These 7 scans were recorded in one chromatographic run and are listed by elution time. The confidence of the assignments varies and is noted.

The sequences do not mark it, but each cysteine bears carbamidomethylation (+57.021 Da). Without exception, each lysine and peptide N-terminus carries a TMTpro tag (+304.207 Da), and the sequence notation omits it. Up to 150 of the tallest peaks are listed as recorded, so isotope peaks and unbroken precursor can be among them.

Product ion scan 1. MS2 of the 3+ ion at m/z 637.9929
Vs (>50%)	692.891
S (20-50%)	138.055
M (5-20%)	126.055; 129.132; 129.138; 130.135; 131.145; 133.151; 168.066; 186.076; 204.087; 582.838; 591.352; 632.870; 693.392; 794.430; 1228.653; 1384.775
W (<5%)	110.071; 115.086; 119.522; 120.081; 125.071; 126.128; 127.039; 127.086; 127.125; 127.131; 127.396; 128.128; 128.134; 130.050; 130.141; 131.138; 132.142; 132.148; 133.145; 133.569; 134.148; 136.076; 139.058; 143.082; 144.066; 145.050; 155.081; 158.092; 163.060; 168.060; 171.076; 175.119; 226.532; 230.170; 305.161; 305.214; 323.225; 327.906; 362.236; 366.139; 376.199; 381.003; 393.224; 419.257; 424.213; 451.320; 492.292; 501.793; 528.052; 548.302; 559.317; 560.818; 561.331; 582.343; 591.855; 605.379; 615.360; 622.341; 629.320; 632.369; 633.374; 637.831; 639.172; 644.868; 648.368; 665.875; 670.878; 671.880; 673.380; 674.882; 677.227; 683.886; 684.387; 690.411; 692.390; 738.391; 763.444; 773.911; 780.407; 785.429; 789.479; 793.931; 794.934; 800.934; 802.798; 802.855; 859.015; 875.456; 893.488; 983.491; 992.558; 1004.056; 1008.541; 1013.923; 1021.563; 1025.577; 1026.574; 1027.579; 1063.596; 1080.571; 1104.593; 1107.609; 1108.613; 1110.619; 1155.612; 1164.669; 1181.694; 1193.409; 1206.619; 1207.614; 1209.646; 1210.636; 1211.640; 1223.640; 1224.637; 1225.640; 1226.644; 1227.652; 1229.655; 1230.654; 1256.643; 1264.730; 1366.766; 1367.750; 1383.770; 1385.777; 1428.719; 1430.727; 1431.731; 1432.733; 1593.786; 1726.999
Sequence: N(HexNAc2Hex2)GTLVAFR
Match probability: 0.90
Mass error: +1.9 ppm
Intensity explained: 72%
Protein: Proteoglycan 4 (PRG4, Q92954)
Position in protein: 1159-1166
Taxon: Homo sapiens
What each peak is: F immonium = 120.08 | reporter ion = 126.13 | reporter ion = 127.13 | reporter ion = 127.13 | reporter ion = 128.13 | reporter ion = 128.13 | reporter ion = 129.13 | reporter ion = 129.14 | reporter ion = 130.14 | reporter ion = 130.14 | reporter ion = 131.14 | reporter ion = 131.15 | reporter ion = 132.14 | reporter ion = 132.15 | reporter ion = 133.15 | reporter ion = 133.15 | reporter ion = 134.15 | ox HexNAc fragment = 138.06 | ox HexNAc fragment 13C = 139.06 | ox HexNAc fragment = 144.07 | ox HexNAc-2H2O = 168.07 | y1 = 175.12 | ox HexNAc-H2O = 186.08 | ox HexNAc = 204.09 | intact tag = 305.21 | ox HexHexNAc = 366.14 | y3 = 393.22 | Y0 2+ = 591.35 | Y0 2+ 13C = 591.86 | Y1 2+ = 692.89 | Y1 2+ 13C = 693.39 | y7 = 763.44 | Y2 2+ = 794.43 | Y2 2+ 13C = 794.93 | Y3 2+ = 875.46 | Y0 = 1181.69 | Y1 = 1384.78 | Y1 13C = 1385.78

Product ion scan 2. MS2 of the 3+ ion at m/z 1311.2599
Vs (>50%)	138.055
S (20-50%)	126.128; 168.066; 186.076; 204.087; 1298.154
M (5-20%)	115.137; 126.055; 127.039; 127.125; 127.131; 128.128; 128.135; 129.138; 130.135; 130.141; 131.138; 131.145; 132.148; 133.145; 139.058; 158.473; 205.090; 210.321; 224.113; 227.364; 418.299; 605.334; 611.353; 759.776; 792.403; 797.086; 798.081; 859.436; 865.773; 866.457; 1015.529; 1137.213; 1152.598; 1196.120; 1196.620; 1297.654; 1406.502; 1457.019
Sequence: LMSTEASQN(HexNAc2Hex7)ITYHCK
Match probability: 0.90
Mass error: +1.9 ppm
Intensity explained: 77%
Protein: Collagen alpha-1(I) chain (COL1A1, P02452)
Position in protein: 1357-1371
Taxon: Homo sapiens
What each peak is: reporter ion = 126.13 | reporter ion = 127.13 | reporter ion = 127.13 | reporter ion = 128.13 | reporter ion = 128.14 | reporter ion = 129.14 | reporter ion = 130.14 | reporter ion = 130.14 | reporter ion = 131.14 | reporter ion = 131.15 | reporter ion = 132.15 | reporter ion = 133.15 | ox HexNAc fragment = 138.06 | ox HexNAc fragment 13C = 139.06 | ox HexNAc-2H2O = 168.07 | ox HexNAc-H2O = 186.08 | ox HexNAc = 204.09 | ox HexNAc 13C = 205.09 | b1 = 418.30 | y2 = 611.35 | b5 = 866.46 | b8 = 1152.60 | Y0 2+ = 1196.12 | Y0 2+ 13C = 1196.62 | Y1 2+ = 1297.65 | Y1 2+ 13C = 1298.15

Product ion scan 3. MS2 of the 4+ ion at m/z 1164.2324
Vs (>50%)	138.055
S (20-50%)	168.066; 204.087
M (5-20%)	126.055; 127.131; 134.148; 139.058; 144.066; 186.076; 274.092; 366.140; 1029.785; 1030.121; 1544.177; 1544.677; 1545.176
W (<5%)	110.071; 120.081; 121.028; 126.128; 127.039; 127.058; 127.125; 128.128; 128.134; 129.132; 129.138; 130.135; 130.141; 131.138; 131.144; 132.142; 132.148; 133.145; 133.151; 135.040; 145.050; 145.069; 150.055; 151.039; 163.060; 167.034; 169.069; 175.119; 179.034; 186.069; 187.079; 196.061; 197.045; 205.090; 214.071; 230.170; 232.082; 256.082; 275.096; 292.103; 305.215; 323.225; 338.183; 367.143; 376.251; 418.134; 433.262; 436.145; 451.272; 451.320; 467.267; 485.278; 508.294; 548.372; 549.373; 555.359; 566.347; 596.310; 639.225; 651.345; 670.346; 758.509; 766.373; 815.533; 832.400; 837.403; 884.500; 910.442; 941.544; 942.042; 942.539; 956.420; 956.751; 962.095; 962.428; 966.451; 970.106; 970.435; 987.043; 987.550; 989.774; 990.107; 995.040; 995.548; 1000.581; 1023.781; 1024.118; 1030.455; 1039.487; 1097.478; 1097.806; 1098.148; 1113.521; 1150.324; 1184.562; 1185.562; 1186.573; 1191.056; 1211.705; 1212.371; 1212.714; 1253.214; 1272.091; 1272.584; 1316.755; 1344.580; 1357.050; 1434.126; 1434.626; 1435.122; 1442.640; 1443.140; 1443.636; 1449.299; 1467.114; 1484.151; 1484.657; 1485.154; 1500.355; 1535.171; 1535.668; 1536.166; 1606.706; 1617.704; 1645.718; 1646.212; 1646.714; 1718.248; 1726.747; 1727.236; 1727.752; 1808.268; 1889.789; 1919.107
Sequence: ACTEAEFACHSYNECVALEYR plus an N-glycan near 1769 Da; its composition is open, taking the precursor as the M+1 isotope peak
Match probability: 0.90
What each peak is: reporter ion = 126.13 | reporter ion = 127.13 | reporter ion = 127.13 | reporter ion = 128.13 | reporter ion = 128.13 | reporter ion = 129.13 | reporter ion = 129.14 | reporter ion = 130.14 | reporter ion = 130.14 | reporter ion = 131.14 | reporter ion = 131.14 | reporter ion = 132.14 | reporter ion = 132.15 | reporter ion = 133.15 | reporter ion = 133.15 | reporter ion = 134.15 | ox HexNAc fragment = 138.06 | ox HexNAc fragment 13C = 139.06 | ox HexNAc fragment = 144.07 | ox HexNAc fragment 13C = 145.07 | ox HexNAc-2H2O = 168.07 | ox HexNAc-2H2O 13C = 169.07 | y1 = 175.12 | ox HexNAc-H2O = 186.08 | ox HexNAc-H2O 13C = 187.08 | ox HexNAc = 204.09 | ox HexNAc 13C = 205.09 | intact tag = 305.22 | y2 = 338.18 | ox HexHexNAc = 366.14 | ox HexHexNAc 13C = 367.14 | y5 = 651.35 | y7 = 910.44 | Y0 3+ = 962.10 | Y0 3+ 13C = 962.43 | b6 = 966.45 | Y1 3+ = 1029.79 | Y1 3+ 13C = 1030.12 | Y1 3+ 13C2 = 1030.46 | Y2 3+ = 1097.48 | Y2 3+ 13C = 1097.81 | Y2 3+ 13C2 = 1098.15 | b7 = 1113.52 | b8 = 1184.56 | b8 13C = 1185.56 | b8 13C2 = 1186.57 | Y0 2+ = 1442.64 | Y0 2+ 13C = 1443.14 | Y0 2+ 13C2 = 1443.64 | Y1 2+ = 1544.18 | Y1 2+ 13C = 1544.68 | Y1 2+ 13C2 = 1545.18 | Y2 2+ = 1645.72 | Y2 2+ 13C = 1646.21 | Y2 2+ 13C2 = 1646.71

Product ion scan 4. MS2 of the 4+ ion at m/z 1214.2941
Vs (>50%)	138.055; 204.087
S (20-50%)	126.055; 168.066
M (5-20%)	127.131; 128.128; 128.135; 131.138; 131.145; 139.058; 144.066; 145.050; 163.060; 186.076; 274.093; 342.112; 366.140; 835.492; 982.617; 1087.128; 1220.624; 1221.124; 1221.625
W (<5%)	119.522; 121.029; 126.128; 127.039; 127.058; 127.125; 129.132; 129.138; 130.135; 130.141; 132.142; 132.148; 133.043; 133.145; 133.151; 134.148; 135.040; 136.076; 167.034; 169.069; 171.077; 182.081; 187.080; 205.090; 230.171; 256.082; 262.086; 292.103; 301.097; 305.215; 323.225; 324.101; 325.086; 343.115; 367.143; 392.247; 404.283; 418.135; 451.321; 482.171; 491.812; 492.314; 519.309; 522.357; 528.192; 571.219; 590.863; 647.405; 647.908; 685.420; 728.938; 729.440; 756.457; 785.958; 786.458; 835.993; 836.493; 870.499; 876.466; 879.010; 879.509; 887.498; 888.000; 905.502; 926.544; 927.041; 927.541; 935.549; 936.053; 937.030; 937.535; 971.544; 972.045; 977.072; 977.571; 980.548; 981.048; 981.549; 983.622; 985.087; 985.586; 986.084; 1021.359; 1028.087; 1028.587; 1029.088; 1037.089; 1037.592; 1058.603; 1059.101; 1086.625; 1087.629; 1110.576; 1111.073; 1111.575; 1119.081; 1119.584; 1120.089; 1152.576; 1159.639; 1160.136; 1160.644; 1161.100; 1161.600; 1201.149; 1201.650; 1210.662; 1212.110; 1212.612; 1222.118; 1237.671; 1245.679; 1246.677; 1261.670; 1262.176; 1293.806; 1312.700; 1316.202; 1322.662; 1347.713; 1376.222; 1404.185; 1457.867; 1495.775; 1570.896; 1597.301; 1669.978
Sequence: unknown

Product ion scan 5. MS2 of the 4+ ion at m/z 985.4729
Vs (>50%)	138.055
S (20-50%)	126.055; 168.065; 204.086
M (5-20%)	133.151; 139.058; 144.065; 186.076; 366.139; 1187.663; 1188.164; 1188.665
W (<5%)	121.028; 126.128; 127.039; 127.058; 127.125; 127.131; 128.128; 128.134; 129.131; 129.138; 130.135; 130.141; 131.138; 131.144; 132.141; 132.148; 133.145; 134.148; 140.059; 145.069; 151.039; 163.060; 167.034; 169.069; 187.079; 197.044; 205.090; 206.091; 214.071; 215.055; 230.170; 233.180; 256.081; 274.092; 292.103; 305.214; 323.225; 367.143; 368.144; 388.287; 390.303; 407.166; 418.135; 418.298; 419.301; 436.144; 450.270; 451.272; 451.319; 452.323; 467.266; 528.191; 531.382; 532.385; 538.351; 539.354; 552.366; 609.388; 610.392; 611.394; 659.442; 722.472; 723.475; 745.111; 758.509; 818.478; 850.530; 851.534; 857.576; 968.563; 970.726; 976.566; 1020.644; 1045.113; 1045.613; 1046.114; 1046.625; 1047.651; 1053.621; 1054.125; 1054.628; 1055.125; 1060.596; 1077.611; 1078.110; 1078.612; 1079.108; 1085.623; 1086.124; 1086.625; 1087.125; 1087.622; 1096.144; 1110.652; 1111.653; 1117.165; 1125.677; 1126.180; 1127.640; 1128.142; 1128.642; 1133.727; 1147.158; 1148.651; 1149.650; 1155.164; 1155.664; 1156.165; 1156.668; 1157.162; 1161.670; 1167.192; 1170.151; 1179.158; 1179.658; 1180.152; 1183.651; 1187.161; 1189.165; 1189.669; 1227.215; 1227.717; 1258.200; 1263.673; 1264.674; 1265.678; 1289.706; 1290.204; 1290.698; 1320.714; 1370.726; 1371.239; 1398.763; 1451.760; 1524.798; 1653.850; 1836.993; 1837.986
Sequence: unknown

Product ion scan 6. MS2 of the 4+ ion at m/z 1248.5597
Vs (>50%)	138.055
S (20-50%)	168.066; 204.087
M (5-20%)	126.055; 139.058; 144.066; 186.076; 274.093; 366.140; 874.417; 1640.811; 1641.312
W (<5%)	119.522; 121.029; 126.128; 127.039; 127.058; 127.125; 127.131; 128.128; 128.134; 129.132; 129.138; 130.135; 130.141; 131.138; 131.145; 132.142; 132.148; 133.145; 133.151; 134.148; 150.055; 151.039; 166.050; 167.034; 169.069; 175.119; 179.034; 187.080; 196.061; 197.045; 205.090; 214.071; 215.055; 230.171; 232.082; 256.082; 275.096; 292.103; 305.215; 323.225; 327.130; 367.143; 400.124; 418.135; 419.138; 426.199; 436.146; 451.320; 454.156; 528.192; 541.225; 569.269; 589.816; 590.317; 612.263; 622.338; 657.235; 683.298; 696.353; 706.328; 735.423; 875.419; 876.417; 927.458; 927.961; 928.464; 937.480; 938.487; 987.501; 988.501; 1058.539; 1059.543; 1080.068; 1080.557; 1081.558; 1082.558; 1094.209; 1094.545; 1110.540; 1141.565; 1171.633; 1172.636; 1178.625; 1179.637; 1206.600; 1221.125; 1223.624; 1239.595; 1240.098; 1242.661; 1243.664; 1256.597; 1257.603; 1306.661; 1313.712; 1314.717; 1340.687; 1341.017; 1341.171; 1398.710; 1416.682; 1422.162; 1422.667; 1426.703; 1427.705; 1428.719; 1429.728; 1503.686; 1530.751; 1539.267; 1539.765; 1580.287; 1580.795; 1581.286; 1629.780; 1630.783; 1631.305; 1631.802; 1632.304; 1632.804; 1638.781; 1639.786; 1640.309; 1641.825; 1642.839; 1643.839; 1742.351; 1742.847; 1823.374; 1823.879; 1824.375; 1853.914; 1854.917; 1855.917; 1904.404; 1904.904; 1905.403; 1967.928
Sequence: no peptide assigned

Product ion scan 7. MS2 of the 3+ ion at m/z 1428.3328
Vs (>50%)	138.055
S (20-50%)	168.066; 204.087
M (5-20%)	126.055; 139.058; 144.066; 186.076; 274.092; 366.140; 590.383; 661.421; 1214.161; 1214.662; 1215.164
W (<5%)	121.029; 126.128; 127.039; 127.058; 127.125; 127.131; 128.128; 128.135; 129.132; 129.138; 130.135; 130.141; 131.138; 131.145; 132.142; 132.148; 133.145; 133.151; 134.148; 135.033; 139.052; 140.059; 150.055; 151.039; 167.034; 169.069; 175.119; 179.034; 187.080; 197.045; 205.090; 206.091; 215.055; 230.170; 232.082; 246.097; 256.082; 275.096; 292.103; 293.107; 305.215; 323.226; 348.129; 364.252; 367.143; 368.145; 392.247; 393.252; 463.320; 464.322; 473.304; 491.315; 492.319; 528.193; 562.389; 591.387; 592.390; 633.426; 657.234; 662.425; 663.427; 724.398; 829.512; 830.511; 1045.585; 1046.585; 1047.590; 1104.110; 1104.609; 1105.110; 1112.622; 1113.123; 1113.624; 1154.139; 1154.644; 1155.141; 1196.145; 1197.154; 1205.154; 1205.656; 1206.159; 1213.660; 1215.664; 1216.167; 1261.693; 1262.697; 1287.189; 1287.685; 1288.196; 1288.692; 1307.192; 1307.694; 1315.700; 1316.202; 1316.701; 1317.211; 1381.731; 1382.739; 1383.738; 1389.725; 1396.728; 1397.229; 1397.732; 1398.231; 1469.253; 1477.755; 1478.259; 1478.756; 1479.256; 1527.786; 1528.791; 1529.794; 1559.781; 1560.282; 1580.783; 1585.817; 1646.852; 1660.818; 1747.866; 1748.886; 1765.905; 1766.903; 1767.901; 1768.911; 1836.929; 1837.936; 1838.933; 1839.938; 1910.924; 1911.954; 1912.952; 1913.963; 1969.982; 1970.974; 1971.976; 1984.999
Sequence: unidentified

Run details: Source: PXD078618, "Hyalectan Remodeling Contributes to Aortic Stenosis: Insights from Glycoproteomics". In terms of species, the sample is from Homo sapiens. Sample conditions: material: aortic valve leaflet; extract: guanidine HCl extract, glycopeptide enriched (HILIC-Z); multiplexed groups: control valve, noncalcified and calcified regions of diseased valve, pooled reference. Digestion enzyme: trypsin. The instrument in this experiment was Orbitrap Ascend; ions were fragmented by HCD.